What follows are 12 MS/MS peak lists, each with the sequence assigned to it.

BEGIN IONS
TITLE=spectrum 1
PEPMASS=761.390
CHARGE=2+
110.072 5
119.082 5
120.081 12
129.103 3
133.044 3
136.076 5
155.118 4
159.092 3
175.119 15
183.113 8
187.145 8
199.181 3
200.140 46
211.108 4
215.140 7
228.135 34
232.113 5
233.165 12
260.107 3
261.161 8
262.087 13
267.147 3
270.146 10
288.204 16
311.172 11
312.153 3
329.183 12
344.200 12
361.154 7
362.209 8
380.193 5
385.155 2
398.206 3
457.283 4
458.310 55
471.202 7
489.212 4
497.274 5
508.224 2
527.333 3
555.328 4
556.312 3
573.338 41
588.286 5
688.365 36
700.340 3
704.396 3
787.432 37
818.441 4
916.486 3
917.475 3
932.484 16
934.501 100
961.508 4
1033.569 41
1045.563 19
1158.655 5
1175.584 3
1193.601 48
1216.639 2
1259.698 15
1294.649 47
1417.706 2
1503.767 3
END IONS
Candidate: C(+57.02)VAGSIFDVAVDIR
Posterior probability: 0.85
Next best: other (0.15)
Marked peaks:
immonium F: 120.081
a1: 133.044
y1: 175.119
internal VAG: 228.135
a2: 232.113
b2: 260.107
y2: 288.204
internal AGSI: 329.183
y5-H2O: 555.328
y5-NH3: 556.312
y5: 573.338
b6: 588.286
y7: 787.432
y8-H2O: 916.486
y8-NH3: 917.475
y8: 934.501

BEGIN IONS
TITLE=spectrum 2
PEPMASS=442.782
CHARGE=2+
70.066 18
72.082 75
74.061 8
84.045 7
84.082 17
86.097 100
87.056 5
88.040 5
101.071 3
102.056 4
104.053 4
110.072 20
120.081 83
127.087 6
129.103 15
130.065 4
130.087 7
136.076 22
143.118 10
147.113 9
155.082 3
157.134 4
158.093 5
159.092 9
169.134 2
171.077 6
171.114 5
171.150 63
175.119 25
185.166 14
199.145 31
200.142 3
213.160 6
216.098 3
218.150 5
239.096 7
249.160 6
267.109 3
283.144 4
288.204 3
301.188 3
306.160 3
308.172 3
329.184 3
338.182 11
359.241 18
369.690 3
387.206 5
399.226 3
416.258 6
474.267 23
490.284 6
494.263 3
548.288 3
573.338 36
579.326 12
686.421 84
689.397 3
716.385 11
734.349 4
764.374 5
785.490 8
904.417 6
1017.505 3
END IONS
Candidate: VVIVDAIR
Posterior probability: 0.99
Marked peaks:
immonium V: 72.082
immonium L/I: 86.097
immonium D: 88.040
y1-NH3: 158.093
a2: 171.150
y1: 175.119
internal VI-CO: 185.166
b2: 199.145
internal VI: 213.160
y2: 288.204
y3: 359.241
internal IVDA: 399.226
y4: 474.267
y5: 573.338
y6: 686.421
y7: 785.490

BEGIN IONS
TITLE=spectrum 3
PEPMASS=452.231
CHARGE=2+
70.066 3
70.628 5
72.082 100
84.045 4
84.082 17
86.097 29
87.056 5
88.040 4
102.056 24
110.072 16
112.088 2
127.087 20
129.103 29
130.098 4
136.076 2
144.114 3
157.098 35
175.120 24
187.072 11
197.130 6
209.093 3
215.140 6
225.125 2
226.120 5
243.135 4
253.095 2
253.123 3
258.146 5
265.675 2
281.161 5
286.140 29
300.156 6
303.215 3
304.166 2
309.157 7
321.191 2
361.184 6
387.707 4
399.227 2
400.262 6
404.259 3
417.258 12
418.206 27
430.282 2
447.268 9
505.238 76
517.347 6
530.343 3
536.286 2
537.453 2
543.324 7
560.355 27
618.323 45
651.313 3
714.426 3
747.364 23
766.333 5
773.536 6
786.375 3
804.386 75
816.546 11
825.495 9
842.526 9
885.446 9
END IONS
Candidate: VGELSGGER
Posterior probability: 0.99
Marked peaks:
immonium V: 72.082
immonium E-H2O: 84.045
immonium L/I: 86.097
immonium E: 102.056
immonium R-NH3: 112.088
a2: 129.103
b2: 157.098
y1: 175.120
internal GE: 187.072
internal EL-CO: 215.140
internal EL-H2O: 225.125
internal EL: 243.135
y5++: 253.123
a3: 258.146
b3: 286.140
internal GEL: 300.156
y2: 304.166
y3: 361.184
b4: 399.227
y4: 418.206
y5: 505.238
y6: 618.323
y7: 747.364
y8-H2O: 786.375
y8: 804.386

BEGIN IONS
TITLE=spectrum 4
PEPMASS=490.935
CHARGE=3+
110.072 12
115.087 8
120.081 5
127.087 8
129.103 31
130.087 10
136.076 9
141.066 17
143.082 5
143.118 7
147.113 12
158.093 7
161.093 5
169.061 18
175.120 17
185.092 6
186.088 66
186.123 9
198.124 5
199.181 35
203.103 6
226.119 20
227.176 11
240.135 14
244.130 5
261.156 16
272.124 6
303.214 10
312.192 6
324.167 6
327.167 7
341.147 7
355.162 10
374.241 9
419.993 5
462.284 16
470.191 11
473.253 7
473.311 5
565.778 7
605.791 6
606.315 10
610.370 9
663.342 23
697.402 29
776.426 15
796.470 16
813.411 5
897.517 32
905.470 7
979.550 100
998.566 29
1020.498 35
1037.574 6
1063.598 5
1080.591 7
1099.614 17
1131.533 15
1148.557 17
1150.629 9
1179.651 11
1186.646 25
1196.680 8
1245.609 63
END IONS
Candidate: ANVSTTTVSHVINK
Posterior probability: 0.99
Marked peaks:
immonium H: 110.072
y1-H2O: 129.103
y1-NH3: 130.087
y1: 147.113
a2: 158.093
b2-NH3: 169.061
b2: 186.088
y2-NH3: 244.130
y2: 261.156
internal VSH: 324.167
b4-NH3: 355.162
y3: 374.241
y4: 473.311
y5: 610.370
y6: 697.402
y7: 796.470
y8: 897.517
y9: 998.566
y10: 1099.614
y11: 1186.646

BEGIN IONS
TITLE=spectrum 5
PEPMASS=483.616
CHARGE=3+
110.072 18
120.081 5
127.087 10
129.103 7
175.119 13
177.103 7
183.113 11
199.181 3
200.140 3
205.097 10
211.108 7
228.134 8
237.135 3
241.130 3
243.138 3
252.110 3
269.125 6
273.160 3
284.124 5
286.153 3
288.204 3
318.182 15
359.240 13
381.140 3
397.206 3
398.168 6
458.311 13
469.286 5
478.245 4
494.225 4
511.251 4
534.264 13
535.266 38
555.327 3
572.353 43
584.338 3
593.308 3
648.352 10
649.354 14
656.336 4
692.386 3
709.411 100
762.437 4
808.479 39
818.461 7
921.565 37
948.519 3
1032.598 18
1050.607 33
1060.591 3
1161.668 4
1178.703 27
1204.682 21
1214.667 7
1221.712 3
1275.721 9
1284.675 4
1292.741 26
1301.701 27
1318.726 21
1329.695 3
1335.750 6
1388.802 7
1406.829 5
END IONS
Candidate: LNGLNHIAELRAK
Posterior probability: 0.90
Marked peaks:
immonium H: 110.072
y1-H2O: 129.103
a2: 200.140
b2-NH3: 211.108
b2: 228.134
y8++: 469.286
b6: 649.354
b7: 762.437
y11-NH3: 1204.682
b11-NH3: 1214.667
y11: 1221.712
y12-NH3: 1318.726
y12: 1335.750

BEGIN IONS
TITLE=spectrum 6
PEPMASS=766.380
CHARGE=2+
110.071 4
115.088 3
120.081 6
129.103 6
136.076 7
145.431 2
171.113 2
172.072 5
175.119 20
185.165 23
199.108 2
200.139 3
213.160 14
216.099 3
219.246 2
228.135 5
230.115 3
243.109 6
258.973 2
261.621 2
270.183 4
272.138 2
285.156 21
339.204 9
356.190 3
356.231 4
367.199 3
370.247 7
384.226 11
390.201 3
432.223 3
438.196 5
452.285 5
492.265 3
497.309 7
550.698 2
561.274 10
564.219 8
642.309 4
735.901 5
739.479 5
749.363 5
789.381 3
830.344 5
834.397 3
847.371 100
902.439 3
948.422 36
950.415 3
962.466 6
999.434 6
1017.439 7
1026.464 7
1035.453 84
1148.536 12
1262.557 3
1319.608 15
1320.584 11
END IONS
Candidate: VLGNLSTPSVC(+57.02)NDR
Posterior probability: 0.99
Marked peaks:
internal LG: 171.113
internal GN: 172.072
y1: 175.119
a2: 185.165
internal TP: 199.108
internal NL-CO: 200.139
b2: 213.160
internal NL: 228.135
b3: 270.183
y2-H2O: 272.138
internal LGN: 285.156
a4: 356.231
b4-NH3: 367.199
b4: 384.226
b5: 497.309
y4: 564.219
y7-NH3: 830.344
y7: 847.371
y8: 948.422
y9-H2O: 1017.439
y9: 1035.453
y10: 1148.536
y12: 1319.608

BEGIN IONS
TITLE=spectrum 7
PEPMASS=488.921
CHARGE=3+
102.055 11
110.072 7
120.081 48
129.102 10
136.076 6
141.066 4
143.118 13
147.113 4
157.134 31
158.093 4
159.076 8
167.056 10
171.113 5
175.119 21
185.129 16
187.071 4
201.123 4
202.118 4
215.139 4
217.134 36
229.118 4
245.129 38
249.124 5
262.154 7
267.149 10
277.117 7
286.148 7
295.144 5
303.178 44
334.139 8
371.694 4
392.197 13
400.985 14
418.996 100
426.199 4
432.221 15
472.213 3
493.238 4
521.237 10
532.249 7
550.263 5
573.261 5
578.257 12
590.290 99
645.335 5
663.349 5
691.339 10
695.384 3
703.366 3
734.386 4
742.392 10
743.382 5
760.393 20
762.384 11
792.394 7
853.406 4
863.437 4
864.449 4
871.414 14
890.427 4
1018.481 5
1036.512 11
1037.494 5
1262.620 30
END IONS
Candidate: LAPFFEGLTGEQR
Posterior probability: 0.99
Marked peaks:
immonium E: 102.055
immonium F: 120.081
internal TG-H2O: 141.066
internal GL-CO: 143.118
a2: 157.134
y1-NH3: 158.093
internal TG: 159.076
internal GL: 171.113
y1: 175.119
b2: 185.129
internal EG: 187.071
internal LT: 215.139
internal PF-CO: 217.134
internal PF: 245.129
internal FE-CO: 249.124
internal FF-CO: 267.149
internal FE: 277.117
y2-NH3: 286.148
internal FF: 295.144
y2: 303.178
internal FEG: 334.139
y7-H2O++: 371.694
internal PFF: 392.197
y3: 432.221
y4-NH3: 472.213
internal PFFE: 521.237
y5-NH3: 573.261
y5: 590.290
a7: 734.386
y7-H2O: 742.392
y7: 760.393
b7: 762.384
y9: 1036.512
y11-H2O: 1262.620

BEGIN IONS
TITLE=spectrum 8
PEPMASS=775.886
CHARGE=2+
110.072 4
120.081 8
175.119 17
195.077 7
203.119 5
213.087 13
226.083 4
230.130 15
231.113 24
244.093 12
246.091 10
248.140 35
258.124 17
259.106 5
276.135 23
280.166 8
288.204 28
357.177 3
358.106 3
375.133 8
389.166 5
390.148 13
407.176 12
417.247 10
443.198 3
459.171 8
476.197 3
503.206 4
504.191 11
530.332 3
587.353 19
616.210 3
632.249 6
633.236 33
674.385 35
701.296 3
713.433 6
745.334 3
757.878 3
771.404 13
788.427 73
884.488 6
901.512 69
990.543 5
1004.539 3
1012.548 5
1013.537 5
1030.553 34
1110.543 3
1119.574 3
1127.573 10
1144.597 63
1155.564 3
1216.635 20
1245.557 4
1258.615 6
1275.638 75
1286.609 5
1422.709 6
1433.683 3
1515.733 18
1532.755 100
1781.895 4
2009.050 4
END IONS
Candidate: QFMNELNSGLELR
Posterior probability: 0.99
Marked peaks:
immonium F: 120.081
y1: 175.119
internal NE-H2O: 226.083
internal NE: 244.093
internal MN: 246.091
a2: 248.140
b2-H2O: 258.124
b2-NH3: 259.106
b2: 276.135
y2: 288.204
internal NEL: 357.177
internal MNE: 375.133
b3-H2O: 389.166
b3-NH3: 390.148
b3: 407.176
y3: 417.247
b4-H2O: 503.206
b4-NH3: 504.191
y4: 530.332
y5: 587.353
b5-H2O: 632.249
b5-NH3: 633.236
y6: 674.385
b6-H2O: 745.334
y7-NH3: 771.404
y7: 788.427
y8-NH3: 884.488
y8: 901.512
y9-H2O: 1012.548
y9-NH3: 1013.537
y9: 1030.553
y10-NH3: 1127.573
y10: 1144.597
b11-H2O: 1245.557
y11-NH3: 1258.615
y11: 1275.638
y12: 1422.709

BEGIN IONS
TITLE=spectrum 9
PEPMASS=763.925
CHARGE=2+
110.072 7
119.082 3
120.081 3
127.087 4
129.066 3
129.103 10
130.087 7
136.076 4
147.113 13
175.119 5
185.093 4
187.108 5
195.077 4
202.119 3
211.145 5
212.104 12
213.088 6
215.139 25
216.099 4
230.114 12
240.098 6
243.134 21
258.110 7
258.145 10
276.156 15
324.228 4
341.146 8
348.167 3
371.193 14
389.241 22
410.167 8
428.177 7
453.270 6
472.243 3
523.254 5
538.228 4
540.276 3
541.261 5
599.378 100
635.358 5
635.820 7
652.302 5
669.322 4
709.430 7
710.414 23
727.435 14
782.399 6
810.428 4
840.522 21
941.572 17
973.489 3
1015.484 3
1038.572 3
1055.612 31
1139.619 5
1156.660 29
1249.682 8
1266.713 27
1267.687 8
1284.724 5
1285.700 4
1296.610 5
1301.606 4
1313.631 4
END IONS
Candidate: LEQTNTLQPILEK
Posterior probability: 0.99
Marked peaks:
y1-H2O: 129.103
y1-NH3: 130.087
y1: 147.113
internal QT-CO: 202.119
internal PI: 211.145
internal QT-H2O: 212.104
a2: 215.139
internal TN: 216.099
internal QT: 230.114
internal EQ-H2O: 240.098
b2: 243.134
internal EQ: 258.110
y2-H2O: 258.145
y2: 276.156
internal PIL: 324.228
b3: 371.193
y3: 389.241
internal PILE: 453.270
b4: 472.243
y5: 599.378
b6-H2O: 669.322
y6-H2O: 709.430
y6-NH3: 710.414
y6: 727.435
b7-H2O: 782.399
y7: 840.522
y8: 941.572
y9: 1055.612
y10: 1156.660
y11-H2O: 1266.713
y11-NH3: 1267.687
y11: 1284.724

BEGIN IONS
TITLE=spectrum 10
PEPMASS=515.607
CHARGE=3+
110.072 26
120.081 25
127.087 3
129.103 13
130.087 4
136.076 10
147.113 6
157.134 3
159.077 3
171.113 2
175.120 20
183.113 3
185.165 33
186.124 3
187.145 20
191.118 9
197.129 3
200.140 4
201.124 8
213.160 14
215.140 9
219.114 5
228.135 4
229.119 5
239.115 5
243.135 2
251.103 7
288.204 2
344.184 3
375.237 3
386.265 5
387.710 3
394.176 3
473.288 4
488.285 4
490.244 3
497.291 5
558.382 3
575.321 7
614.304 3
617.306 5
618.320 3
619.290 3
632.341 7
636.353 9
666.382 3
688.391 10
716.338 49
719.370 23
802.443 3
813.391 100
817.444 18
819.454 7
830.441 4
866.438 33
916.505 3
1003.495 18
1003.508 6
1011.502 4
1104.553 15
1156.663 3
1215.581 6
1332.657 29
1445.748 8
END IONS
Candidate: VLVETHFSDAASLR
Posterior probability: 0.99
Marked peaks:
immonium H: 110.072
immonium F: 120.081
internal AS: 159.077
y1: 175.120
internal SL-H2O: 183.113
a2: 185.165
internal SL: 201.124
b2: 213.160
internal VE: 229.119
internal TH: 239.115
y2: 288.204
y3: 375.237
y11++: 617.306
y6: 632.341
y7: 719.370
y8: 866.438
y9: 1003.495
y10: 1104.553
y11-H2O: 1215.581
y12: 1332.657
y13: 1445.748

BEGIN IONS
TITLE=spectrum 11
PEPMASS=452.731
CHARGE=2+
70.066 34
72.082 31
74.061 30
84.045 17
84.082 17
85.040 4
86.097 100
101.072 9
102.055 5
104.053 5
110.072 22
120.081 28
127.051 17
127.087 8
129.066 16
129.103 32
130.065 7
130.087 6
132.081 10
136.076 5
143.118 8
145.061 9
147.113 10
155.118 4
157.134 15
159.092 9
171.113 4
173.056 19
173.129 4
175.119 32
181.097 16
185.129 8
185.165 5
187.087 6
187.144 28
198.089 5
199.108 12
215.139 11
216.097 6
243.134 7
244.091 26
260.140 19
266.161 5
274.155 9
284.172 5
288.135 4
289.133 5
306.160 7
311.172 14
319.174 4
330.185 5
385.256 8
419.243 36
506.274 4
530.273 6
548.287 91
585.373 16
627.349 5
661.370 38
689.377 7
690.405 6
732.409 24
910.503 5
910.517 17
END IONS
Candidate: GDALELMR
Posterior probability: 0.99
Marked peaks:
immonium E-H2O: 84.045
immonium L/I: 86.097
immonium E: 102.055
immonium M: 104.053
a2: 145.061
internal AL-CO: 157.134
b2: 173.056
y1: 175.119
internal AL: 185.129
internal LE-CO: 215.139
a3: 216.097
internal LE: 243.134
b3: 244.091
y2-NH3: 289.133
y2: 306.160
y3: 419.243
y4-H2O: 530.273
y4: 548.287
y5: 661.370
y6: 732.409

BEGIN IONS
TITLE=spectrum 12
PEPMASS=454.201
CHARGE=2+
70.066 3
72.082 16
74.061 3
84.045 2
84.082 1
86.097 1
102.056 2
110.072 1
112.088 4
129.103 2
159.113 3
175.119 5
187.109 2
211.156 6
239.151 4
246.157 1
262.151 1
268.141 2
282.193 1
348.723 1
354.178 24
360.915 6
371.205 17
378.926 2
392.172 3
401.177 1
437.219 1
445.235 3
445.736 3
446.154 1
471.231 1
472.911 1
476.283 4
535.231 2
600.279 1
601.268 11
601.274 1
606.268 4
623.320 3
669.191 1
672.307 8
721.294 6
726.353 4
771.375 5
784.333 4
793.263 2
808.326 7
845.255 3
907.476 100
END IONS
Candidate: VSDAC(+57.02)EAR
Posterior probability: 0.99
Marked peaks:
immonium V: 72.082
immonium E-H2O: 84.045
immonium E: 102.056
immonium R-NH3: 112.088
a2: 159.113
y1: 175.119
b2: 187.109
y2: 246.157
y4: 535.231
y5: 606.268
y6: 721.294
y7: 808.326

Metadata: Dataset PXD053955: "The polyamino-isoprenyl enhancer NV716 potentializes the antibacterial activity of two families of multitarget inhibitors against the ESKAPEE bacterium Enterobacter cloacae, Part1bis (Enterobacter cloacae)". Organism: Enterobacter cloacae. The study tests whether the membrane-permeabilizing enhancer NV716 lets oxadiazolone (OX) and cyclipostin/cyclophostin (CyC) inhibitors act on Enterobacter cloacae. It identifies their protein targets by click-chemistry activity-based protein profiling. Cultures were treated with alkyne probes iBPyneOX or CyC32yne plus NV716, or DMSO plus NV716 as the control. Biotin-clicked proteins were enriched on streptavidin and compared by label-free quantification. The enzyme used for digestion was trypsin. Acquired on Q Exactive Plus. Peaks come from MaxQuant's processed lists, in which most multiply charged fragments are given as 1+.